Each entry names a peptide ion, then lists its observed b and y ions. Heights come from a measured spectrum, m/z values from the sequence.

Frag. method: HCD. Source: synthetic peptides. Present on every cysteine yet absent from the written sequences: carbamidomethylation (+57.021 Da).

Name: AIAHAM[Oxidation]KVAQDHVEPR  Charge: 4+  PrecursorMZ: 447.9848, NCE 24
185.128 7 b2
272.172 10 y2
319.174 2 y5²⁺
370.200 1 b7²⁺
401.214 2 y3
419.734 2 b8²⁺
430.552 2 b12³⁺
442.559 2 y11³⁺
466.238 3 y12³⁺
476.236 7 y8²⁺
500.283 3 y4
506.589 3 b14³⁺
511.925 12 y13³⁺
525.770 4 y9²⁺
535.604 100 y14³⁺
573.298 12 y15³⁺
589.817 2 y10²⁺
645.325 3 b12²⁺
698.854 5 y12²⁺

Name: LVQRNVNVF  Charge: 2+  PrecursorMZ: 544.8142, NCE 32
166.086 63 y1
213.160 16 b2
265.155 14 y2
306.185 3 b5²⁺
355.719 9 b6²⁺
412.741 15 b7²⁺
462.275 9 b8²⁺
497.319 4 b4
611.362 13 b5
710.431 25 b6
748.410 5 y6
824.474 100 b7
876.469 31 y7
923.542 16 b8
975.537 7 y8

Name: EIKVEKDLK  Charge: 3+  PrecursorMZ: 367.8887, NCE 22
147.113 42 y1
188.116 4 y3²⁺
243.134 4 b2
252.163 28 y4²⁺
260.197 100 y2
316.684 8 y5²⁺
364.221 4 b6²⁺
366.219 42 y6²⁺
375.224 78 y3
430.266 76 y7²⁺
478.277 92 b8²⁺
486.808 20 y8²⁺
503.319 30 y4
599.340 2 b5
632.361 12 y5
731.430 10 y6

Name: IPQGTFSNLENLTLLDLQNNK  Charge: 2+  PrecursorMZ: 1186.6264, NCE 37
147.113 12 y1
211.144 35 b2
261.156 56 y2
339.203 9 b3
375.199 76 y3
396.224 14 b4
497.272 12 b5
503.257 59 y4
616.341 100 y5
644.340 14 b6
731.372 85 b7
844.452 44 y7
845.415 49 b8
957.536 25 y8
958.499 24 b9
1058.584 32 y9
1087.542 21 b10
1201.585 19 b11
1285.711 21 y11
1414.754 14 y12
1527.838 11 y13

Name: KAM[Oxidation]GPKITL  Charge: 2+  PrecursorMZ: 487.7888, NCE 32
132.102 17 y1
200.139 7 b2
233.150 100 y2
315.176 6 b6²⁺
346.234 3 y3
347.175 12 b3
371.718 24 b7²⁺
404.196 8 b4
422.241 29 b8²⁺
474.329 2 y4
501.249 9 b5
571.381 5 y5
628.403 10 y6
629.344 49 b6
742.428 33 b7
775.438 12 y7
843.476 5 b8
846.475 16 y8

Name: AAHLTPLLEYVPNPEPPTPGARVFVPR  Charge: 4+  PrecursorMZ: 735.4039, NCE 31
175.119 2 y1
272.172 1 y2
280.140 3 b3
393.224 4 b4
409.250 4 b8²⁺
431.919 21 y12³⁺
473.771 13 b9²⁺
494.272 14 b5
499.798 2 y9²⁺
507.284 12 y14³⁺
545.298 2 y15³⁺
555.303 8 b10²⁺
577.649 14 y16³⁺
598.849 6 y11²⁺
604.837 2 b11²⁺
610.672 2 y17³⁺
647.375 86 y12²⁺
704.409 7 b7
711.896 3 y13²⁺
760.423 68 y14²⁺
823.433 6 b15²⁺
865.970 100 y16²⁺
915.505 2 y17²⁺
946.536 30 b9
1109.599 18 b10
1208.667 17 b11

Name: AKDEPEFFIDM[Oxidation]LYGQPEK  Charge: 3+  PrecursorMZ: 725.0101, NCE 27
147.113 14 y1
200.139 7 b2
276.155 3 y2
315.166 3 b3
361.179 3 y6²⁺
373.208 90 y3
409.190 5 b7²⁺
417.721 2 y7²⁺
444.209 17 b4
482.724 12 b8²⁺
491.239 6 y8²⁺
501.267 5 y4
539.266 3 b9²⁺
541.262 4 b5
548.753 7 y9²⁺
558.288 60 y5
596.780 10 b10²⁺
605.295 5 y10²⁺
670.304 29 b6
678.829 3 y11²⁺
721.352 100 y6
726.839 5 b12²⁺
752.363 1 y12²⁺
808.371 2 b13²⁺
817.373 34 b7
834.436 36 y7
865.411 5 y14²⁺
900.911 1 b15²⁺
964.441 46 b8
981.471 15 y8
1077.525 15 b9
1096.498 41 y9
1192.552 14 b10
1209.582 10 y10
1339.588 8 b11
1356.650 3 y11
1452.672 4 b12

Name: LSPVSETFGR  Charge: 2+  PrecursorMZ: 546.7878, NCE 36
175.119 4 y1
201.123 6 b2
232.140 2 y2
379.209 4 y3
446.730 13 y8²⁺
480.257 13 y4
609.299 9 y5
696.331 100 y6
795.400 30 y7
892.452 25 y8
979.484 3 y9

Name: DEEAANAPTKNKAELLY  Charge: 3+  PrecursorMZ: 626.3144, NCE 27
182.081 42 y1
245.077 95 b2
295.165 13 y2
374.119 25 b3
408.249 2 y3
445.157 9 b4
516.194 3 b5
588.835 9 y10²⁺
624.353 5 y11²⁺
630.237 2 b6
681.375 14 y12²⁺
701.274 5 b7
716.893 39 y13²⁺
752.412 77 y14²⁺
791.889 4 b15²⁺
816.933 100 y15²⁺
848.431 4 b16²⁺
850.467 2 y7
1176.662 8 y10

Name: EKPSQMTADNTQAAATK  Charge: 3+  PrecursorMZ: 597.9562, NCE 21
147.113 12 y1
248.160 24 y2
258.145 12 b2
295.169 9 y6²⁺
319.198 26 y3
345.693 21 y7²⁺
351.168 6 b6²⁺
390.235 26 y4
401.692 21 b7²⁺
402.714 18 y8²⁺
437.210 15 b8²⁺
460.228 18 y9²⁺
461.272 68 y5
494.724 24 b9²⁺
495.746 18 y10²⁺
546.270 15 y11²⁺
551.745 21 b10²⁺
570.288 18 b5
589.330 82 y6
602.269 41 b11²⁺
611.790 15 y12²⁺
666.298 18 b12²⁺
690.378 47 y7
701.329 18 b6
701.817 12 b13²⁺
737.336 18 b14²⁺
767.862 100 y15²⁺
772.854 9 b15²⁺
802.376 15 b7
804.421 38 y8
823.378 9 b16²⁺
873.413 12 b8
919.448 62 y9
988.440 24 b9
990.485 44 y10
1091.533 12 y11
1102.483 12 b10
1203.531 6 b11

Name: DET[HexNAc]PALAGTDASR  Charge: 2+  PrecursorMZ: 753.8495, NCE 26
245.077 23 b2
262.151 1 y2
333.188 10 y3
448.215 6 y4
479.751 100 y10²⁺
549.204 6 b3
606.284 38 y6
677.321 40 y7
790.405 13 y8
861.442 4 y9
958.495 82 y10